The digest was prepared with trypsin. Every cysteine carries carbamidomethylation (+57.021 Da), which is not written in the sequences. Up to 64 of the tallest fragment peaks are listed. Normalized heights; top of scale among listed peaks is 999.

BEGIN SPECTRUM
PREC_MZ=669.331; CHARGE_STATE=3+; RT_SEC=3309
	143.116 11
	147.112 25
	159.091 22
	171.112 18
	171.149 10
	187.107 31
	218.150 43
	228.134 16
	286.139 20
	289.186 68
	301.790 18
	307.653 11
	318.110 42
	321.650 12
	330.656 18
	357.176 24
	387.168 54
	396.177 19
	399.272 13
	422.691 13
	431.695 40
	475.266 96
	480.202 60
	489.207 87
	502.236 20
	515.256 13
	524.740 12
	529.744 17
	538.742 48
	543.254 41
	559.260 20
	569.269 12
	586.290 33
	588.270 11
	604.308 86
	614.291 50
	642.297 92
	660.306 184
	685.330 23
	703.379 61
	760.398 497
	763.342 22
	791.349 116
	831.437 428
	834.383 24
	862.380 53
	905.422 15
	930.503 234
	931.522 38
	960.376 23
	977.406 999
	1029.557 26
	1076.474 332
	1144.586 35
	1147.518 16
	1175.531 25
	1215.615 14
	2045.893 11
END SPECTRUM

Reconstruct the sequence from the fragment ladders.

The precursor's neutral mass is 2004.971 Da, given m/z 669.331 and charge 3+.

y ladder, starting at 19.018 for water plus a proton, read from the C-terminus:
y1 147.112: +128.094 = K
y2 218.150: +71.038 = A
y3 289.186: +71.036 = A
y4 475.266: +186.080 = W
y5 604.308: +129.042 = E
y6 703.379: +99.071 = V
y7 760.398: +57.019 = G
y8 831.437: +71.039 = A
y9 930.503: +99.066 = V
y10 1029.557: +99.054 = V
y11 1144.586: +115.029 = D
From the final y ion to the full peptide (MH+): 861.39 = a gap, left open

b ions: N-terminus first, starting mass one proton (1.007):
b 502.236: +501.229 = a gap, left open
b 559.260: +57.024 = G
b 660.306: +101.046 = T
b 791.349: +131.043 = M
b 862.380: +71.031 = A
b 977.406: +115.026 = D
b 1076.474: +99.068 = V
b 1175.531: +99.057 = V

Sequence with mass gaps: (501.229 Da)GTMADVVAGVEWAAK.

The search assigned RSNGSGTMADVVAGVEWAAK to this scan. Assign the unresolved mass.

501.229 Da is RSNGS, whose residues add up to 501.230.
The peptide's calculated mass is 2004.969 Da.

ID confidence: 99%
Fragment ions:
147.112 → y1
218.150 → y2
289.186 → y3
475.266 → y4
604.308 → y5
703.379 → y6
760.398 → y7
831.437 → y8
930.503 → y9
1029.557 → y10
1144.586 → y11
502.236 → b5
559.260 → b6
660.306 → b7
330.656 → b7(2+)
791.349 → b8
396.177 → b8(2+)
862.380 → b9
431.695 → b9(2+)
977.406 → b10
489.207 → b10(2+)
1076.474 → b11
538.742 → b11(2+)
1175.531 → b12
588.270 → b12(2+)
586.290 → y5-H2O
642.297 → b7-H2O
321.650 → b7-H2O(2+)
387.168 → b8-H2O(2+)
422.691 → b9-H2O(2+)
960.376 → b10-NH3
480.202 → b10-H2O(2+)
529.744 → b11-H2O(2+)
834.383 → a9
143.116 → int. VA-CO
171.112 → int. VA
228.134 → int. VAG
286.139 → int. ADV
318.110 → int. MAD
357.176 → int. AGVE
159.091 → imm(W)